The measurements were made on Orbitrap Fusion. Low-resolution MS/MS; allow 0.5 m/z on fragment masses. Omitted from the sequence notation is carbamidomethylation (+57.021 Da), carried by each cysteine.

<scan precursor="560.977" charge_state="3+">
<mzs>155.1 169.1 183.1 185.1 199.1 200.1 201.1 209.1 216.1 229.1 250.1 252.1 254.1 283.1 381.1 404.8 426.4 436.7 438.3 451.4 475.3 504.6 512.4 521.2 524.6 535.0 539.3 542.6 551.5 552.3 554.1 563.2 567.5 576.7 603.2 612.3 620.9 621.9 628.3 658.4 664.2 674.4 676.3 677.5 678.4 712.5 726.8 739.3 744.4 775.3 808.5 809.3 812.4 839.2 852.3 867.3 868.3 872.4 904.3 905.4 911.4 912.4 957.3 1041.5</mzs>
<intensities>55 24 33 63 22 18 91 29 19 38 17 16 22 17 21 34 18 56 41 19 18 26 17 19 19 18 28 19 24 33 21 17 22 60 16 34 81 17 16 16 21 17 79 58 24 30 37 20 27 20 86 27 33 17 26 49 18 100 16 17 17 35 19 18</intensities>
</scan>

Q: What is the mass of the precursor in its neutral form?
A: Using (m/z − 1.00728) × 3, the mass is 1679.909 Da.

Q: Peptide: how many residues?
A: Residue count: 15.

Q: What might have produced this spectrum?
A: EVVIAQNDK[+8.0142]HTGPVR[+10.0083]
ID confidence: 99%
Alternative assignments: none in contention

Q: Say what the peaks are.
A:
185.1,y1
201.1,a2
229.1,b2
381.1,y3
426.4,b8-H2O²⁺
438.3,y4
521.2,y9²⁺
539.3,y5
620.9,y11²⁺
676.3,y6
726.8,y13²⁺
812.4,y7
1041.5,y9

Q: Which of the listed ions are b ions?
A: b2.